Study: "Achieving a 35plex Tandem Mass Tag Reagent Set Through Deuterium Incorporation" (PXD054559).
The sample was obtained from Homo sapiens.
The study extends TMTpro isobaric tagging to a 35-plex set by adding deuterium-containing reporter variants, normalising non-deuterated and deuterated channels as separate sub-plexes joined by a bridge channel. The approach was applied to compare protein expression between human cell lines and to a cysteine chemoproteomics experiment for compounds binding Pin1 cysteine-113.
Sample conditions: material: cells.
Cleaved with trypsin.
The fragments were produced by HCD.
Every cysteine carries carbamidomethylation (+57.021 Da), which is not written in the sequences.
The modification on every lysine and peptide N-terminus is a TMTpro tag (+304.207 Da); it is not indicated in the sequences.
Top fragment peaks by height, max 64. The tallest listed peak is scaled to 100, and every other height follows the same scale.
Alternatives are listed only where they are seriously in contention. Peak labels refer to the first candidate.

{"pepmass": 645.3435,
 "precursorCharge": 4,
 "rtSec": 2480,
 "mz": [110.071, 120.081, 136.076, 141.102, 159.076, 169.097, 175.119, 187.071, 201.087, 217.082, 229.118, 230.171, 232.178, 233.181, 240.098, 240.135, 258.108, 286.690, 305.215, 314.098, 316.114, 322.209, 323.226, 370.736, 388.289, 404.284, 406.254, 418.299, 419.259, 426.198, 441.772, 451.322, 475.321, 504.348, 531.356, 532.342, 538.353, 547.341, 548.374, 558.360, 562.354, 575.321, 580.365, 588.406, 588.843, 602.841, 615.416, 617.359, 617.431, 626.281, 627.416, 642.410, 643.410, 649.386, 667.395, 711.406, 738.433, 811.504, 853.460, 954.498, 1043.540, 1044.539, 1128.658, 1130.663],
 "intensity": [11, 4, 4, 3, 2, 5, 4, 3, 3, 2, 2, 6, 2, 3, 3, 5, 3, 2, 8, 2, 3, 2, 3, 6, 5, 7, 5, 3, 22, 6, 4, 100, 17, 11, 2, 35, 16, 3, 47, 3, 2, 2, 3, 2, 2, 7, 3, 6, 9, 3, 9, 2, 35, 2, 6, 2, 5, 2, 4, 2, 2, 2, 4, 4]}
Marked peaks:
y1 +K: 451.32
y2 +S: 538.35
y3 +E: 667.40
y4 +A: 738.43
y5 +D: 853.46
b1 +V: 404.28
b2 +A: 475.32
b4 +PA: 643.41
b6 +PA: 811.50
y3-H2O: 649.39
a4: 615.42
int(APA): 240.14
int(AAD): 258.11
int(DAE): 316.11
int(PAAAD): 426.20
cleaved tag: 305.22
Peptide: VAPAPAAADAEVEQTDAESK - 0.99
Modifications: only the fixed ones | Monoisotopic mass: 2577.3419 Da | Measured neutral mass: 2577.345 Da | Order taken from the database: P3-A4, P5-A6, A7-T15